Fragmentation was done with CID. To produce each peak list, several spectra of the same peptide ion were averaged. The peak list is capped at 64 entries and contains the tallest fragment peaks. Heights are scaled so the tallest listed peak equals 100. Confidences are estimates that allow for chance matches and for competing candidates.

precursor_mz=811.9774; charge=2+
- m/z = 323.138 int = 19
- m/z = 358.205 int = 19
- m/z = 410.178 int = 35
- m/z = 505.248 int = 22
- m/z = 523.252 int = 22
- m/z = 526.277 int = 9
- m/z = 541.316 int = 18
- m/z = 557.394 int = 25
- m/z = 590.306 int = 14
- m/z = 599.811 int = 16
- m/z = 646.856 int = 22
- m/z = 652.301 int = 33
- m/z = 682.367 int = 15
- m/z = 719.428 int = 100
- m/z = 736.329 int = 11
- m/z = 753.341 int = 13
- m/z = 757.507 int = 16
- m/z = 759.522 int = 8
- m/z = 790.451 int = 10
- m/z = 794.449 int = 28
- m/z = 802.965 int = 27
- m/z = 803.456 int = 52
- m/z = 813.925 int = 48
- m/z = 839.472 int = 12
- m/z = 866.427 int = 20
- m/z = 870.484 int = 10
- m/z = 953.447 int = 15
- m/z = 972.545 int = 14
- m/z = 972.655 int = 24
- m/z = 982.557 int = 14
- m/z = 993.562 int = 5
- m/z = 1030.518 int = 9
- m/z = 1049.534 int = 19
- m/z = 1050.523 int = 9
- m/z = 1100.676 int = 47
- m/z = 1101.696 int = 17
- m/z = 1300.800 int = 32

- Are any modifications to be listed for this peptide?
  No, none to report.

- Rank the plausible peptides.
  GQHSLETISLLLALK
Confidence: confident

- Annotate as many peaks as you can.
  {"y5": 557.394, "y7": 757.507, "y10": 1100.676, "y12": 1300.800, "y13²⁺": 719.428, "b3": 323.138, "b4": 410.178, "b5": 523.252, "b6": 652.301, "b7": 753.341, "b8": 866.427, "b9": 953.447, "b11²⁺": 590.306, "b12²⁺": 646.856, "b13²⁺": 682.367, "b5-H2O": 505.248, "b7-NH3": 736.329, "b10-NH3": 1049.534, "precursor-H2O²⁺": 802.965, "precursor-NH3²⁺": 803.456, "b10-NH3 M+1": 1050.523, "y10 M+1": 1101.696}

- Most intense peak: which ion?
  At m/z 719.428 the ion is y13²⁺, which denotes the last 13 residues (HSLETISLLLALK), charge 2+.

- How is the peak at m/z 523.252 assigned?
  The peak at m/z 523.252 is the ion b5, which here means the first 5 residues (GQHSL), charge 1+.

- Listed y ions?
  y5, y7, y10, y12 and y13.